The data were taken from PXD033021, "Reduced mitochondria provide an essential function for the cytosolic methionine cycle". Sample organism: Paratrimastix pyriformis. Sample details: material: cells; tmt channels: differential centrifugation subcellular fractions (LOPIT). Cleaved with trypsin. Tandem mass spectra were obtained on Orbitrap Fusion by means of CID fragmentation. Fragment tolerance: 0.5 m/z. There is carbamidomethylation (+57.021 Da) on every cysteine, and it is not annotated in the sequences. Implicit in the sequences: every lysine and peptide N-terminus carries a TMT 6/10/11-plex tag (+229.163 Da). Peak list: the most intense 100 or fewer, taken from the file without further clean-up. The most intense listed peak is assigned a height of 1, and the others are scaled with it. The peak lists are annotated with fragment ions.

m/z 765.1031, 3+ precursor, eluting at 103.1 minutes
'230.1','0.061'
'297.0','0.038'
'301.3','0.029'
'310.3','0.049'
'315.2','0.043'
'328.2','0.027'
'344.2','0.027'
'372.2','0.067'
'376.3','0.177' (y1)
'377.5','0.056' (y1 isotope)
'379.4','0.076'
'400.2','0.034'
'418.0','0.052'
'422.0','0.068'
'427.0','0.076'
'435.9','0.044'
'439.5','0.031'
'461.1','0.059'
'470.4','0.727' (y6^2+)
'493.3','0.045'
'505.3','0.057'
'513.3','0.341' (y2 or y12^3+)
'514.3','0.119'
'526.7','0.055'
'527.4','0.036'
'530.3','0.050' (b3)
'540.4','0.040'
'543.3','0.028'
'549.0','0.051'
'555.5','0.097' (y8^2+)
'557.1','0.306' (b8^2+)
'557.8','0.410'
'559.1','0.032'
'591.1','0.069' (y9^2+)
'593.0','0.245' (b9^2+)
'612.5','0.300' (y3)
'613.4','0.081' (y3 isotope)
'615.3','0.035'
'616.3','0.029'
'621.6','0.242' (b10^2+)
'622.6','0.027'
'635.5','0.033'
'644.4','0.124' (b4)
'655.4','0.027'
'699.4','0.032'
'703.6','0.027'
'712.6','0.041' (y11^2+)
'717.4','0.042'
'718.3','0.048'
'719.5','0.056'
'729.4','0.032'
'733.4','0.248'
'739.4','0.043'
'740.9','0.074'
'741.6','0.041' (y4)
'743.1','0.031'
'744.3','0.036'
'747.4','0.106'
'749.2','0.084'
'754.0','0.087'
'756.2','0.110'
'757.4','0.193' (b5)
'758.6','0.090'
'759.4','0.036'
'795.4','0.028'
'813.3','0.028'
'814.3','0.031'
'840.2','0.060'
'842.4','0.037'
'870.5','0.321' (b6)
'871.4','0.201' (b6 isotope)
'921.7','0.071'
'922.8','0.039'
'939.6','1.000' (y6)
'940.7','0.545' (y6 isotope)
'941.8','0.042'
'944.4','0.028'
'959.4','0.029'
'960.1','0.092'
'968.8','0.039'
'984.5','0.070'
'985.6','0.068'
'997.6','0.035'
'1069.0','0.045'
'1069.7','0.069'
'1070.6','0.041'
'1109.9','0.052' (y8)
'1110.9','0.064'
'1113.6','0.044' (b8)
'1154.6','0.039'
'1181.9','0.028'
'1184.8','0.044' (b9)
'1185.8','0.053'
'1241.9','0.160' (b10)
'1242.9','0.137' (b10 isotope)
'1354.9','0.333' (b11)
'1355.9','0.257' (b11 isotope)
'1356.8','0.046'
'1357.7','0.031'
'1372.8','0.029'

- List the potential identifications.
  TAQNLLNEAGLPTEVHK
Certainty: near certain, 99%

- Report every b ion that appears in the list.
  b3, b4, b5, b6, b8, b9, b10 and b11.